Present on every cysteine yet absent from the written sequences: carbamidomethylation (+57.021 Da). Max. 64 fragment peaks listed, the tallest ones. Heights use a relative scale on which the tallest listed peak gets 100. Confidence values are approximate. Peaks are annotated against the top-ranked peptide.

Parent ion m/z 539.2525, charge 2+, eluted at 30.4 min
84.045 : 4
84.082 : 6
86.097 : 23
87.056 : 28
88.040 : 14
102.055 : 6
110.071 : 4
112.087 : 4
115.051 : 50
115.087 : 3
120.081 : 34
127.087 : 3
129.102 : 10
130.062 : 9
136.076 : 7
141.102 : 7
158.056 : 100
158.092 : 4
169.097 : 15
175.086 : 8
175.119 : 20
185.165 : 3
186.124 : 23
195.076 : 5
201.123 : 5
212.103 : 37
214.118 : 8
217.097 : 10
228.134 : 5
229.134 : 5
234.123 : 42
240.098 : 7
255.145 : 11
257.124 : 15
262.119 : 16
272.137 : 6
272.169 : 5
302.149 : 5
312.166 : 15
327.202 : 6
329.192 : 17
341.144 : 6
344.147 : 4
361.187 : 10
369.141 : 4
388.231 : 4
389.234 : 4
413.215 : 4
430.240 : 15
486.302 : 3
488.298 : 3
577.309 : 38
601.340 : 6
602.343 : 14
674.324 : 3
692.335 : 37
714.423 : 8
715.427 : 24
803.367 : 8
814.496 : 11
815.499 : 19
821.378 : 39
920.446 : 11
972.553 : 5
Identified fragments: {"175.119": "y1 +R", "272.169": "y2 +P", "329.192": "y3 +G", "430.240": "y4 +T", "577.309": "y5 +F", "692.335": "y6 +D", "821.378": "y7 +E", "920.446": "y8 +V", "158.056": "b1 +(carb)-N", "257.124": "b2 +V", "158.092": "y1-NH3", "255.145": "y2-NH3", "312.166": "y3-NH3", "413.215": "y4-NH3", "674.324": "y6-H2O", "803.367": "y7-H2O", "240.098": "b2-NH3", "369.141": "b3-NH3", "130.062": "a1", "344.147": "int(VED)", "84.045": "immonium E-H2O", "87.056": "immonium N", "88.040": "immonium D", "102.055": "immonium E", "112.087": "immonium R-NH3", "120.081": "immonium F"}
Proposed peptides:
* (carb)-NVEDFTGPR	secure, 99%
PTMs: carbamylation on the N-terminus
Molecular formula: C45H68N14O17
Error: +1.6 ppm
Taxon: Homo sapiens
Precursor neutral mass: 1076.490 Da
Order not shown by the fragments: none
Another precursor seems to contribute: NFVINVVNR (2+, m/z 537.81): b2 262.119, b3 361.187, y3 388.231, y5 601.340, y6 714.423

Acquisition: Sample organism: Homo sapiens. The sample: material: lung tissue; clinical group: lung squamous cell carcinoma tumor; method: label-free LC-MS/MS, Q Exactive, basic reversed-phase fractionation; fraction: bRPLC fraction 02. The protease used was trypsin. Fragmentation type: HCD.